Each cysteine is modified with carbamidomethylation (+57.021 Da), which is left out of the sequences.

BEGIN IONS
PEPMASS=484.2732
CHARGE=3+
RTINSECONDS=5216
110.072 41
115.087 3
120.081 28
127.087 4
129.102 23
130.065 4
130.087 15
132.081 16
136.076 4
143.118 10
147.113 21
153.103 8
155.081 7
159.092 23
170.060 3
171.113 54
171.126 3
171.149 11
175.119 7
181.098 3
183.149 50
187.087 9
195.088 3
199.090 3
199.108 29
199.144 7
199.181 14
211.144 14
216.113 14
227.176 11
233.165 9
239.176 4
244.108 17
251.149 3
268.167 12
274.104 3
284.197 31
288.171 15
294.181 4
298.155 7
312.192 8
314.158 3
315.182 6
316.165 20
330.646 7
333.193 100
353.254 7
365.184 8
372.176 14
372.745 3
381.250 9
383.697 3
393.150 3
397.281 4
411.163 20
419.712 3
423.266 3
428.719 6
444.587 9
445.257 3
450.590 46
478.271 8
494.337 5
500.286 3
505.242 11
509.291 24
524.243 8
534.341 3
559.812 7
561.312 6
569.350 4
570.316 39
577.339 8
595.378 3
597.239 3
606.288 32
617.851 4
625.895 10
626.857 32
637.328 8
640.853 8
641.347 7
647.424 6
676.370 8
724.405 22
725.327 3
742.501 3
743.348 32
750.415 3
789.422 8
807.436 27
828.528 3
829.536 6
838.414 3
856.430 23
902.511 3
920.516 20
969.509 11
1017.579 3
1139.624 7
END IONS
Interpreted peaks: 147.113 (y_1 +K), 333.193 (y_2 +W), 505.242 (y_4 +GD), 606.288 (y_5 +T), 743.348 (y_6 +H), 372.176 (y_6 2+), 856.430 (y_7 +L), 428.719 (y_7 2+), 969.509 (y_8 +L), 1139.624 (y_10 +GL), 570.316 (y_10 2+), 626.857 (y_11 2+ +L), 450.590 (y_12 3+ +P), 199.108 (b_2 +TP), 312.192 (b_3 +L), 595.378 (b_6 +GLL), 423.266 (b_8 2+ +LH), 559.812 (b_11 2+ +TGD), 129.102 (y_1-H2O), 130.087 (y_1-NH3), 315.182 (y_2-H2O), 316.165 (y_2-NH3), 838.414 (y_7-H2O), 419.712 (y_7-H2O 2+), 561.312 (y_10-H2O 2+), 617.851 (y_11-H2O 2+), 181.098 (b_2-H2O), 294.181 (b_3-H2O), 171.113 (a_2), 284.197 (a_3), 478.271 (parent-H2O 3+), 183.149 (internal PL-CO), 199.181 (internal LL-CO), 211.144 (internal PL), 227.176 (internal LL), 251.149 (internal LH), 268.167 (internal PLG), 274.104 (internal TGD), 381.250 (internal PLGL), 397.281 (internal LGLL), 411.163 (internal HTGD), 494.337 (internal PLGLL), 110.072 (immonium H), 159.092 (immonium W)
Candidates, best first:
* TPLGLLLHTGDWK, probability 99%
Mods: none
Elemental formula: C68H107N17O18
Monoisotopic mass: 1449.7980 Da
Mass error: -0.2 ppm
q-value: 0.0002
Protein: Ribonuclease J (EHO51_00600, A0A3G8M2K1)
Residues: 157-169
Residues whose order the peaks leave open: G4-L5, G10-D11

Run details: Organism of origin: Methylocystis hydrogenophila. Protease used: trypsin. The instrument used was Q Exactive.